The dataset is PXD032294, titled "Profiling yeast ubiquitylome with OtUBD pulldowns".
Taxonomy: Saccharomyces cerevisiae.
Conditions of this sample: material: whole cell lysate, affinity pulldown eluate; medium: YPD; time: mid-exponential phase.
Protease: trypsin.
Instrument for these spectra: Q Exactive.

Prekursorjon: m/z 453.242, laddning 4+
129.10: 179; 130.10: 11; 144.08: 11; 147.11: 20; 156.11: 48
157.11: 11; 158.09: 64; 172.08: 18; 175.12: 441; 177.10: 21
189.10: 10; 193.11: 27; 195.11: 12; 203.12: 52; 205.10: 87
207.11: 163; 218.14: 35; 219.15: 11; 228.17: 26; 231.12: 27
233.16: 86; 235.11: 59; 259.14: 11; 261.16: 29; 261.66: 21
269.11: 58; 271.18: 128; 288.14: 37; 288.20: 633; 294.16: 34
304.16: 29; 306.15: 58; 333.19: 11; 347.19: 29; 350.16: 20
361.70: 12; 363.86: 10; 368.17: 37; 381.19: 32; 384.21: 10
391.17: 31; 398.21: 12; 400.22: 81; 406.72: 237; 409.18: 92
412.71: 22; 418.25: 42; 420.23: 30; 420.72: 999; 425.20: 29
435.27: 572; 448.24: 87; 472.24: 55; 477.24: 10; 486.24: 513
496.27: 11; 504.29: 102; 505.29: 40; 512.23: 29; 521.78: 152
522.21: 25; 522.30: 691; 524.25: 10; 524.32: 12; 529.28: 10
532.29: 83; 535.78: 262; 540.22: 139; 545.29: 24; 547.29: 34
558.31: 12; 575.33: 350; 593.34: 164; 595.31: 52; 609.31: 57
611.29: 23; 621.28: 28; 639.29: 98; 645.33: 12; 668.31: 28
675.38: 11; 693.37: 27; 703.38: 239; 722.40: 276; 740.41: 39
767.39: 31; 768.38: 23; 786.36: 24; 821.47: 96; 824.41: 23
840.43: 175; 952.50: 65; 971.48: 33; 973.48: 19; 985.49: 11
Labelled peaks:
157.11 y1-H2O
158.09 y1-NH3
175.12 y1
207.11 a2
218.14 y3^2
235.11 b2
271.18 y2-NH3
288.20 y2
418.25 y7^2
435.27 y3
575.33 y5-H2O
593.34 y5
609.31 b11^2
Proposed sequence: FSSAKEPIDNKGTFIR, 0.90; or FGVKNGVHMVFASFIR at M+1, 0.05
More than one peptide fits the precursor and some of the fragments.
Intensity explained: 30%; Bonds covered: 6 of 15; From protein: Uncharacterized protein YNL108C (YNL108C, P53929); Residues: 182-197; Taxon: Saccharomyces cerevisiae; Measured neutral mass: 1808.939 Da; Residues the ladder does not order: F1-S2, S3-D9, N10-K11, G12-T13